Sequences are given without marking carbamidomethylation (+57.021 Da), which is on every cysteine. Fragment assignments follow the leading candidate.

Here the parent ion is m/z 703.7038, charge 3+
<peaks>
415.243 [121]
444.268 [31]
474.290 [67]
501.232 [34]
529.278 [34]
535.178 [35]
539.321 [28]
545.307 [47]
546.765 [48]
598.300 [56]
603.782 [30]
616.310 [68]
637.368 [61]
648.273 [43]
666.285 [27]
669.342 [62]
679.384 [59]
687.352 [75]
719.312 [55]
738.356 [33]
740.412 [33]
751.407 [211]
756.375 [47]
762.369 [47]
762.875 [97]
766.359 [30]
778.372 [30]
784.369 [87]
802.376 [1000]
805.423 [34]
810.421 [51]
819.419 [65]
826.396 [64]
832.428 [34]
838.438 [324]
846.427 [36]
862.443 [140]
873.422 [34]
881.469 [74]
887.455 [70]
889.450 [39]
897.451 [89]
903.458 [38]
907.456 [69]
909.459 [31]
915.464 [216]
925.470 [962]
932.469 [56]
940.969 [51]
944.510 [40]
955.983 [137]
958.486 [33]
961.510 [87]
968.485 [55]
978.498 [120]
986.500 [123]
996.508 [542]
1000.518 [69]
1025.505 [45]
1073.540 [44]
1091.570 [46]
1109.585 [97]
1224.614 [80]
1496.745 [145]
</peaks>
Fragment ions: 637.368 y5 | 751.407 y6 +N | 838.438 y7 +S | 925.470 y8 +S | 996.508 y9 +A | 1109.585 y10 +L | 1224.614 y11 +D | 1496.745 y15 | 805.423 y16^2 +L | 907.456 y18^2 +GF | 955.983 y19^2 +P | 1000.518 b11 | 978.498 y9-H2O | 1091.570 y10-H2O | 529.278 int(PGFLGG)
Top hit: VVPGFLGGSADLASSNM[+31.9898]TLLK (fairly high, 85%)
Modifications: dioxidation on M17 | Molecular formula: C92H153N23O31S | Monoisotopic mass: 2108.0824 Da | Bond coverage: 11 of 20 | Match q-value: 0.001 | Neutral mass: 2108.090 Da | Order not shown by the fragments: G4-F5, G7-A10, M17-K21

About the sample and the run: The biological source of the sample is Arabidopsis thaliana. Experimental condition: strain: Col-0; time: 2.5 weeks growth; medium: soil, 16 hour photoperiod. enzyme=trypsin. Instrument for these spectra: Q Exactive.